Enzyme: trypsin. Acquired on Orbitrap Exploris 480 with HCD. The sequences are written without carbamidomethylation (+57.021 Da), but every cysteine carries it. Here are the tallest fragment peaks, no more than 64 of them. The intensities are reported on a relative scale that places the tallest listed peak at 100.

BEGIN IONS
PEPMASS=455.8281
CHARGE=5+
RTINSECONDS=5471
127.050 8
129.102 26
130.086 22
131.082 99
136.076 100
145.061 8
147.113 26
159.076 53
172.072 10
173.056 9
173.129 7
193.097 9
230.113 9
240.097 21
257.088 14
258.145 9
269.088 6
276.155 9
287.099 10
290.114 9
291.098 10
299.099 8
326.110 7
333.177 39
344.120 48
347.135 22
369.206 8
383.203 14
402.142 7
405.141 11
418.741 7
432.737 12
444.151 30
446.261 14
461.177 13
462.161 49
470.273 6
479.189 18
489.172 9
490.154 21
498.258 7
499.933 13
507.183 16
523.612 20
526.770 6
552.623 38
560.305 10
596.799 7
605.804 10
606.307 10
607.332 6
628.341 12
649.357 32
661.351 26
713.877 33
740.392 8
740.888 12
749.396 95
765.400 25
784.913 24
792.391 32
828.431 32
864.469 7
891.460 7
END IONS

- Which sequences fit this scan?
  #1 DGNGYISAAELRHVMTNLGEK 0.99

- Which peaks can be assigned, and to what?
  immonium Y 136.076
int. SA-CO 131.082
y13^2 749.396
int. SA 159.076
b4 344.120
y3 333.177
y15^3 552.623
y12^2 713.877
y15^2 828.431
y11^2 649.357
y7 792.391
y1 147.113
y1-H2O 129.102
y6 661.351
y14^2 784.913
y1-NH3 130.086
int. MTN 347.135
b5-NH3 490.154
y14^3 523.612
a5 479.189
b5 507.183
y4 446.261
y13^3 499.933
y13-NH3^2 740.888
b3 287.099
y5 560.305
int. GN 172.072
b5-H2O 489.172
y2 276.155
int. SAA 230.113
b2 173.056
y2-H2O 258.145
a2 145.061
y13-H2O^2 740.392
y8 891.460
b4-H2O 326.110
int. AELR 470.273
b3-H2O 269.088

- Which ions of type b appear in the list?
  b2, b3, b4 and b5.